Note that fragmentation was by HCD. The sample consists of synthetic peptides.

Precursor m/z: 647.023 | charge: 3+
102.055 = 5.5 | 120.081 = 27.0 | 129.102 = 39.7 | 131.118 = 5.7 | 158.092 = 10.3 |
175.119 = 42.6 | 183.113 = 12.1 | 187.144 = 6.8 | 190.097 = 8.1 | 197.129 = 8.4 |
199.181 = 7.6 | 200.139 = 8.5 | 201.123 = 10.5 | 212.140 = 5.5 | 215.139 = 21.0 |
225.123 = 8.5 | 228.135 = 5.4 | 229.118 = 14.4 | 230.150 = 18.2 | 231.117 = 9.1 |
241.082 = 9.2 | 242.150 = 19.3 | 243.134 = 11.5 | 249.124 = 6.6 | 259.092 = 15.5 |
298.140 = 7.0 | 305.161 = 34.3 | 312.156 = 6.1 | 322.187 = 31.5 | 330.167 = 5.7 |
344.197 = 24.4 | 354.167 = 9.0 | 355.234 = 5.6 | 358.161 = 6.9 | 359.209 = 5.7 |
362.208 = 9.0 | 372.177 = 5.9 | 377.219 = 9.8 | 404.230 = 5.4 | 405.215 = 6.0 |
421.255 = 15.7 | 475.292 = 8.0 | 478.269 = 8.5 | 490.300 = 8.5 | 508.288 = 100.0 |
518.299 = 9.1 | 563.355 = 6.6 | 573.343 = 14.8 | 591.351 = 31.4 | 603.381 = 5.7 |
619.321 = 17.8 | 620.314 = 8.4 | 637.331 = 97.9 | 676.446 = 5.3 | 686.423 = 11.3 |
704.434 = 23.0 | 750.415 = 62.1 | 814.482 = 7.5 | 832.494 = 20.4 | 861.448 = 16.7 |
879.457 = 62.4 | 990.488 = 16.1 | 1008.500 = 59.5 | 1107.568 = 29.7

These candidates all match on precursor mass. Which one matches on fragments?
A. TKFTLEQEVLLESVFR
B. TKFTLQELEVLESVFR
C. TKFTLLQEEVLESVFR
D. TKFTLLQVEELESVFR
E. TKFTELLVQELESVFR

Answer: D

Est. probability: 0.99
Fragment matches: 508.288: y4, 637.331: y5, 879.457: y7, 750.415: y6, 1008.500: y8, 175.119: y1, 305.161: y2-NH3, 322.187: y2, 591.351: b5, 1107.568: y9, 120.081: Imm-F, 344.197: int. FTL-H2O, 704.434: b6, 215.139: int. TL, 832.494: b7, 242.150: int. LQ, 230.150: b2, 619.321: y5-H2O, 861.448: y7-H2O, 990.488: y8-H2O, 421.255: y3, 259.092: int. EE, 573.343: b5-H2O, 229.118: int. VE, 243.134: int. EL, 686.423: b6-H2O, 201.123: int. VE-CO, 158.092: y1-NH3, 377.219: b3, 241.082: int. EE-H2O, 362.208: int. FTL, 354.167: int. EEL-H2O, 200.139: int. QV-CO, 490.300: int. KFTL, 478.269: b4, 225.123: int. EL-H2O, 197.129: int. TL-H2O, 475.292: int. FTLL, 814.482: b7-H2O, 358.161: int. VEE, 187.144: int. TL-CO, 249.124: int. FT, 563.355: a5, 312.156: int. LES-H2O, 372.177: int. EEL, 359.209: b3-H2O, 330.167: int. LES, 355.234: int. LLQ, 212.140: b2-H2O, 102.055: Imm-E, 404.230: y3-NH3, 228.135: int. QV